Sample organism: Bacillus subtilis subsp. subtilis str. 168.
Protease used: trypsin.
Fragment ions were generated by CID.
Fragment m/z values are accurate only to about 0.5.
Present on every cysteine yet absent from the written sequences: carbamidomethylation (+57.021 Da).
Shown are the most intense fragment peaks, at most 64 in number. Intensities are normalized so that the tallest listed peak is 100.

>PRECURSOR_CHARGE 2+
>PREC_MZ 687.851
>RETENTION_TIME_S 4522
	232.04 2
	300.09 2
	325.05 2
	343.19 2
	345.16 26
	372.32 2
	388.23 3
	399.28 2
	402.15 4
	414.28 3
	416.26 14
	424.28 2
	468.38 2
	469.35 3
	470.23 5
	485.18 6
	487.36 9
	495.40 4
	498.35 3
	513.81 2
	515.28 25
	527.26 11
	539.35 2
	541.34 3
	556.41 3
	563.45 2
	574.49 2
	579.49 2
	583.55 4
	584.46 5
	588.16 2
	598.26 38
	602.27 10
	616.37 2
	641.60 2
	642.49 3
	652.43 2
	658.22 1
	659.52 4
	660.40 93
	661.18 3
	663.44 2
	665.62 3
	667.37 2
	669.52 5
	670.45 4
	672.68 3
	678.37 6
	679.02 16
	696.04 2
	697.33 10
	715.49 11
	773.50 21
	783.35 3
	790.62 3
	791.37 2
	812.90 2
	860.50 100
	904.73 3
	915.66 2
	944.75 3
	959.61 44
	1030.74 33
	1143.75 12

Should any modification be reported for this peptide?
None.

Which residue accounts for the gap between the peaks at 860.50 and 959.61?
Peak-to-peak difference 99.11; matches valine (V), residue mass 99.07.

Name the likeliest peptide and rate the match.
CALAVSIPGEETK
Confidence: high
Lower-ranked matches: nothing close

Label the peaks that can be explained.
232.04 = b2, 345.16 = b3, 388.23 = a4, 399.28 = b4-NH3, 416.26 = b4, 487.36 = a5, 498.35 = b5-NH3, 515.28 = b5, 584.46 = b6-H2O, 602.27 = b6, 660.40 = y6, 679.02 = precursor-H2O²⁺, 697.33 = b7-H2O, 715.49 = b7, 773.50 = y7, 860.50 = y8, 959.61 = y9, 1030.74 = y10, 1143.75 = y11

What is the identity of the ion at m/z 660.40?
The peak at m/z 660.40 is the ion y6, which here means the last 6 residues (PGEETK), charge 1+.